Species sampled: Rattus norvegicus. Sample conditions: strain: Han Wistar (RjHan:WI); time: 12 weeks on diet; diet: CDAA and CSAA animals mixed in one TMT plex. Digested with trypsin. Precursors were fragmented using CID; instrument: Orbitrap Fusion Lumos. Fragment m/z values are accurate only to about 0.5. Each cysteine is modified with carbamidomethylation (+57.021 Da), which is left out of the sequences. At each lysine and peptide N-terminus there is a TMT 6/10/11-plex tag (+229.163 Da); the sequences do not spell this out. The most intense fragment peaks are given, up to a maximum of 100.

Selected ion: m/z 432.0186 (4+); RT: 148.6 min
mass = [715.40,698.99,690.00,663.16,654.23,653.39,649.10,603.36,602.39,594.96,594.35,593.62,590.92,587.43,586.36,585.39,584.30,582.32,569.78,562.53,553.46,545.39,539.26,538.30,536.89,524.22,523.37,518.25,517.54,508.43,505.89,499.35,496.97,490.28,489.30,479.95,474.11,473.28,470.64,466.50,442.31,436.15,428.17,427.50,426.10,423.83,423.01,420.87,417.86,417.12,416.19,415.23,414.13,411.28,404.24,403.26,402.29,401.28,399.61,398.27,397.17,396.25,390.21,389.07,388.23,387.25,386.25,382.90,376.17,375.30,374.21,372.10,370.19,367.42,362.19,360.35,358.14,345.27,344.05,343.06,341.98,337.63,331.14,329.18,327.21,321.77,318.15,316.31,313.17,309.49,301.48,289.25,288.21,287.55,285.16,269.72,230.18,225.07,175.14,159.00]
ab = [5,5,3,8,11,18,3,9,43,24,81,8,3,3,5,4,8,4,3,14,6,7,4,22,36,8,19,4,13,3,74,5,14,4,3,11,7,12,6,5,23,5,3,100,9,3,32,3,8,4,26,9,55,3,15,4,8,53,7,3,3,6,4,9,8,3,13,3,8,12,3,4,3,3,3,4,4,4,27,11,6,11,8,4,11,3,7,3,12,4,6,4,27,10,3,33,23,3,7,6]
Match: VSWIKDHLIR 99%
Modifications: only the fixed ones; Precursor mass error: -2.9 ppm; Explained intensity: 49%; Bonds covered: 9 of 9; Observed mass: 1724.045 Da; Peptide ends: one end was not made by the enzyme; Order taken from the database: none
Assigned peaks:
Imm-W 159.00
y1 175.14
y4^2 269.72
y2 288.21
y5^2 327.21
b1 329.18
a2 388.23
y3 401.28
y3 isotope 402.29
b2 416.19
b2 isotope 417.12
p-H2O^4 427.50
y6^2 505.89
b5^2 536.89
y4 538.30
y4 isotope 539.26
y7^2 562.53
b6^2 594.35
b3 602.39
b3 isotope 603.36
y5 653.39
b7^2 663.16
b4 715.40